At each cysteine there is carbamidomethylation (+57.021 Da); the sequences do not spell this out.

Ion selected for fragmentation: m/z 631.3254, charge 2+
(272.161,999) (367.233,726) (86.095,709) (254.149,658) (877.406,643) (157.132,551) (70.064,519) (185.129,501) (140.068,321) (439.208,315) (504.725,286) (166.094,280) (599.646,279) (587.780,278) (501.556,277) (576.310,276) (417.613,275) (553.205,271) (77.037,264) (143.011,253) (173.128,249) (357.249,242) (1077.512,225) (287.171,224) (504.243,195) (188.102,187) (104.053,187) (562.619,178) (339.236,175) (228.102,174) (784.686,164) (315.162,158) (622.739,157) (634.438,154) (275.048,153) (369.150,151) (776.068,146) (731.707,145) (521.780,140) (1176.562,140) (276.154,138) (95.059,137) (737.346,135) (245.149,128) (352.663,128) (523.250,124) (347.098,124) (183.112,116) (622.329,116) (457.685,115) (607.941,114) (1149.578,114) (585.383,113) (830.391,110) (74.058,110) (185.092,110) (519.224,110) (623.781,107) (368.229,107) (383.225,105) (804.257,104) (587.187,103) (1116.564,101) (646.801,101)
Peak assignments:
y2 276.15
y4 504.24
y7 877.41
y7(2+) 439.21
y9 1077.51
b2 185.13
b3 272.16
b3-H2O 254.15
b4-H2O 367.23
a2 157.13
precursor-H2O(2+) 622.33
Imm-P 70.06
Imm-L/I 86.10
Imm-M 104.05
Shortlist:
#1 IASIPEFPMEK (prob. 0.95)
Modifications: none
Molecular formula: C58H92N12O17S
Monoisotopic mass: 1260.6424 Da
Error: -4.9 ppm
Taxon: Haloferax mediterranei
Observed mass: 1260.636 Da

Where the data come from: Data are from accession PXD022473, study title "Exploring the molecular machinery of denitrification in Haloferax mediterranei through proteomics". The sample was taken from Haloferax mediterranei ATCC 33500. The sample: strain: R-4 (ATCC 33500); material: membrane fraction (detergent micelles); genotype: wild type; treatment: anaerobic with 50 mM nitrate (denitrifying); time: 6 days anaerobic incubation; medium: 20% salt water with 0.5% yeast extract; extract: Triton X-100 solubilised membrane proteins; method: reversed-phase peptide LC, positive ESI QTOF, Auto MS/MS. The peptides result from digestion with trypsin. Fragmentation was done with CID.